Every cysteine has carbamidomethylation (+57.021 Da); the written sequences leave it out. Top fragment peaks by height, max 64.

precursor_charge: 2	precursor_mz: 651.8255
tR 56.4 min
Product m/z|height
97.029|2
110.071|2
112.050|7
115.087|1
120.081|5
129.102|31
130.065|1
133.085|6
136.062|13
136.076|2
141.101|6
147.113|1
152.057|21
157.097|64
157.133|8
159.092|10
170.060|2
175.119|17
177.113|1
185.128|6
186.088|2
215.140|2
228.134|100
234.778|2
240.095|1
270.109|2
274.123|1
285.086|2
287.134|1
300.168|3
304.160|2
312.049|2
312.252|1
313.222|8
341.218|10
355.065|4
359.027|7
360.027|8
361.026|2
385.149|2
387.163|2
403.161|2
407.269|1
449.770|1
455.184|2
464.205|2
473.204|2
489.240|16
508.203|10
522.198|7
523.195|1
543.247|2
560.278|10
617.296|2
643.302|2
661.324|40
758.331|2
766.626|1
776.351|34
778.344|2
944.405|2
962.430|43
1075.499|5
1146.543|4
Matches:
#1 [Carbamyl]-LAIWDTAGQER (prob. 99%)
Modifications: carbamylation on the N-terminus
Chemical formula: C56H87N17O19
Calculated mass: 1301.6364 Da
Error: +0.0 ppm
Intensity explained: 73%
Bond coverage: 9 of 10
Measured neutral mass: 1301.636 Da
Assignments:
mz,ion
228.134,b2
157.097,b1
962.430,y8
661.324,y6
776.351,y7
129.102,a1
175.119,y1
489.240,y4
560.278,y5
341.218,b3
159.092,immonium W
157.133,internal AI-CO
313.222,a3
185.128,internal AI
1146.543,y10
300.168,internal IW
304.160,y2
473.204,y8-NH3²⁺
403.161,internal WDT
543.247,y5-NH3
186.088,internal GQ
385.149,internal WDT-H2O
287.134,y2-NH3

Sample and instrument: The sample comes from Homo sapiens. Sample details: material: lung tissue; clinical group: lung squamous cell carcinoma tumor; method: label-free LC-MS/MS, Q Exactive, basic reversed-phase fractionation; fraction: bRPLC fraction 05. These are HCD spectra.